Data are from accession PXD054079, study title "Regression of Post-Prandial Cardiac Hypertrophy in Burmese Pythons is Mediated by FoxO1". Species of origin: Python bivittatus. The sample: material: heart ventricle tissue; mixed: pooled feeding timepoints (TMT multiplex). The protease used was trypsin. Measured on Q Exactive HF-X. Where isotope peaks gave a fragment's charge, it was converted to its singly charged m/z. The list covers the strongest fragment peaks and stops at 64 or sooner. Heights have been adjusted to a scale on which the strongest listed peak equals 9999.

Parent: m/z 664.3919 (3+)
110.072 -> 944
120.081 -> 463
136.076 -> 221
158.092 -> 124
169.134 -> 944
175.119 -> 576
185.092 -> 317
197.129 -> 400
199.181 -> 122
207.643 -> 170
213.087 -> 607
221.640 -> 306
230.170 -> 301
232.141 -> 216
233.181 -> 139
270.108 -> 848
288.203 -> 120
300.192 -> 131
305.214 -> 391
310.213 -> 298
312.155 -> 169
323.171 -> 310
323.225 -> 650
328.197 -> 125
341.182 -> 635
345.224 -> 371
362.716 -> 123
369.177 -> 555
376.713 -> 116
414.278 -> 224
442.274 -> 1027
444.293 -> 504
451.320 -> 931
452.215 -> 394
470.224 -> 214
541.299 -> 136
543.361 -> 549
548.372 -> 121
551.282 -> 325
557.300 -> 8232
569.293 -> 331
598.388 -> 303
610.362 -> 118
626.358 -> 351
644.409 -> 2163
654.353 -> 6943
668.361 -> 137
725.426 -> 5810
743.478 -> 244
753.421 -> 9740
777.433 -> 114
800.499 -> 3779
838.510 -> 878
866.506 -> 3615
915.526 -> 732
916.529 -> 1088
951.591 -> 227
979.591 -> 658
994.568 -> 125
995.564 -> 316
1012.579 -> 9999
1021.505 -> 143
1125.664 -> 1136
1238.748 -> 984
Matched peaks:
1012.579 y10+
753.421 b4+
557.300 b2+
654.353 b3+
725.426 a4+
800.499 y8+
866.506 b5+
644.409 y6+
1125.664 y11+
442.274 b1+
1238.748 y12+
110.072 Imm-H
169.134 int. PV-CO
838.510 a5+
270.108 int. PDG
915.526 y9+
979.591 b6+
213.087 int. DP
175.119 y1+
369.177 int. PDGV
543.361 y5+
444.293 y4+
197.129 int. PV
305.214 tag ion
345.224 y3+
626.358 a3+
569.293 int. PDGVTV
185.092 int. DP-CO
221.640 b1++
310.213 int. PVL
743.478 y7+
951.591 a6+
414.278 a1+
232.141 y2+
470.224 int. PDGVT
312.155 int. DPV
300.192 int. VTV
994.568 y10-H2O+
328.197 y3-NH3+
158.092 y1-NH3+
Assignment: (tmtpro)-HDPVLLPDGVTVVLGR
Estimated confidence: 0.99
Modifications: a TMTpro tag on the N-terminus; Chemical formula: C84[13C]7H152N22[15N]2O25; Calculated monoisotopic mass: 1990.1536 Da; Share of listed intensity explained: 90%; Cleavages seen: 15 of 15; Measured neutral mass: 1990.154 Da; Order not shown by the fragments: none